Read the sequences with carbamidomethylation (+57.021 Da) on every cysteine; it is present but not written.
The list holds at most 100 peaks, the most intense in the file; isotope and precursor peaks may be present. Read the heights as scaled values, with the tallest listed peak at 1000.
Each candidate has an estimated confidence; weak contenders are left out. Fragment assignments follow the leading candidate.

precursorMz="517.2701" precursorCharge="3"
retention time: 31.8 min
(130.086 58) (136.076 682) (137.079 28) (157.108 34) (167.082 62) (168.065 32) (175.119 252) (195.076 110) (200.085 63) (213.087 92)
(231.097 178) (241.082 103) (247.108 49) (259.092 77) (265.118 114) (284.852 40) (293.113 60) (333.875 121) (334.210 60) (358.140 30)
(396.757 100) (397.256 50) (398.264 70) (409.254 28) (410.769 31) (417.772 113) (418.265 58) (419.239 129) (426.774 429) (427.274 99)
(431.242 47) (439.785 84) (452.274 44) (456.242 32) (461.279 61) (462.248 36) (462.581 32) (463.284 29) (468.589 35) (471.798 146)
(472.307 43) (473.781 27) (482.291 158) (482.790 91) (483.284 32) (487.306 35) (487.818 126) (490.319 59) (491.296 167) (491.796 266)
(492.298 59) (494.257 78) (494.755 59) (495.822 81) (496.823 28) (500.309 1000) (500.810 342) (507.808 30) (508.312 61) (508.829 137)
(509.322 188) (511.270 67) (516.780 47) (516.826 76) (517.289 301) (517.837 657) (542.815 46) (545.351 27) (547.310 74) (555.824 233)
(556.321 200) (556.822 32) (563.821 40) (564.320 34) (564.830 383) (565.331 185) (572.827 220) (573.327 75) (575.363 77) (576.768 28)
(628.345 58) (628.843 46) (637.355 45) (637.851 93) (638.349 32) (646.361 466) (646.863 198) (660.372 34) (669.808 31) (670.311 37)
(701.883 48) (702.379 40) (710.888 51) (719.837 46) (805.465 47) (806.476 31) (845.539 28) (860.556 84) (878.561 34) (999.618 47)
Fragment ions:
136.076 Y immonium
137.079 Y immonium isotope
231.097 a2
241.082 b2-H2O
259.092 b2
265.118 int. EY-CO
293.113 int. EY
419.239 y3
431.242 y10³⁺
463.284 y7-NH3²⁺
471.798 y7²⁺
491.796 y8-NH3²⁺
492.298 y8-NH3²⁺ isotope
500.309 y8²⁺
500.810 y8²⁺ isotope
511.270 parent-H2O³⁺
555.824 y9-H2O²⁺
556.321 y9-H2O²⁺ isotope
556.822 y9-H2O²⁺ 2nd isotope
564.830 y9²⁺
565.331 y9²⁺ isotope
575.363 y4
637.355 y10-H2O²⁺
637.851 y10-NH3²⁺
638.349 y10-NH3²⁺ isotope
646.361 y10²⁺
646.863 y10²⁺ isotope
701.883 y11-H2O²⁺
702.379 y11-H2O²⁺ isotope
710.888 y11²⁺
845.539 y6
999.618 y8
Candidates: {"EEYEGPNK[+28.0313]K[+28.0313]PRF": 0.90}
Mods: dimethylation on K8 and dimethylation on K9 | Monoisotopic mass: 1548.7936 Da | Bond coverage: 8 of 11 | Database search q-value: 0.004

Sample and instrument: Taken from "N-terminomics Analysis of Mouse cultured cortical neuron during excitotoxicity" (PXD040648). The sample material stems from Mus musculus. Conditions of this sample: strain: C57BL/6; material: primary cortical neurons (embryonic, 7 days in vitro); medium: neurobasal medium with B27; extract: N-terminal peptide enrichment (TAILS); fraction: fraction 2. Proteolytic enzyme: trypsin. The fragmentation method was HCD, and the measurements were made on LTQ Orbitrap.